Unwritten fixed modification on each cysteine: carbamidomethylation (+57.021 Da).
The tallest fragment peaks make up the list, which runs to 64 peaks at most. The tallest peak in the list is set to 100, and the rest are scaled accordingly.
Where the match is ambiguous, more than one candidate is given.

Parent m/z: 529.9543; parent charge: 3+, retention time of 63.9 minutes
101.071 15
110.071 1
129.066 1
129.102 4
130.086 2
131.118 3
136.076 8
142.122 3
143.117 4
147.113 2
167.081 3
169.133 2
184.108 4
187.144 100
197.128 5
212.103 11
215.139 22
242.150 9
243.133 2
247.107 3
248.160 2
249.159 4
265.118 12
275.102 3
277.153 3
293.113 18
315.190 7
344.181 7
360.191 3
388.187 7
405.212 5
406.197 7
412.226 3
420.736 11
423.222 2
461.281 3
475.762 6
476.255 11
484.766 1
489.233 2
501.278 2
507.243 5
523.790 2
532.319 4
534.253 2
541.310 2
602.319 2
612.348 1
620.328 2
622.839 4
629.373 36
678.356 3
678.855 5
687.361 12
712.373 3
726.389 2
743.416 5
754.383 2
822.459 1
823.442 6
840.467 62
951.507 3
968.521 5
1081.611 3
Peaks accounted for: 101.071 imm. Q | 129.102 y1-H2O+ | 130.086 y1-NH3+ | 136.076 imm. Y | 147.113 y1+ | 184.108 int. PN-CO | 187.144 a2+ | 197.128 b2-H2O+ | 212.103 int. PN | 215.139 b2+ | 242.150 int. LQ | 243.133 int. IE | 249.159 int. YL-CO | 265.118 int. EY-CO | 275.102 int. EY-H2O | 277.153 int. YL | 293.113 int. EY | 315.190 y6++ | 344.181 b3+ | 388.187 int. IEY-H2O | 405.212 int. YLQ | 406.197 int. IEY | 412.226 y8-NH3++ | 420.736 y8++ | 461.281 y4+ | 475.762 y9-H2O++ | 476.255 y9-NH3++ | 484.766 y9++ | 489.233 b4-H2O+ | 507.243 b4+ | 532.319 y5+ | 534.253 int. EYLQ | 541.310 y10++ | 602.319 b5-H2O+ | 612.348 y6-NH3+ | 620.328 b5+ | 622.839 y11++ | 629.373 y6+ | 678.356 y12-H2O++ | 678.855 y12-H2O++ M+1 | 687.361 y12++ | 712.373 b13-H2O++ | 726.389 y7-NH3+ | 743.416 y7+ | 822.459 y8-H2O+ | 823.442 y8-NH3+ | 840.467 y8+ | 951.507 y9-NH3+ | 968.521 y9+ | 1081.611 y10+
Possible sequences: {"TIEYLQPNPASRAK": "very high, 99%"}
Formula: C70H114N20O22 | Calculated mass: 1586.8417 Da | Precursor error: -0.4 ppm | Intensity explained: 93% | Bonds covered: 10 of 13 | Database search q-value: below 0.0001 | Observed mass: 1586.841 Da | Order taken from the database: T1-I2, S11-A13

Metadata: organism=Homo sapiens. Protein cleavage by trypsin. Precursor fragmentation: HCD.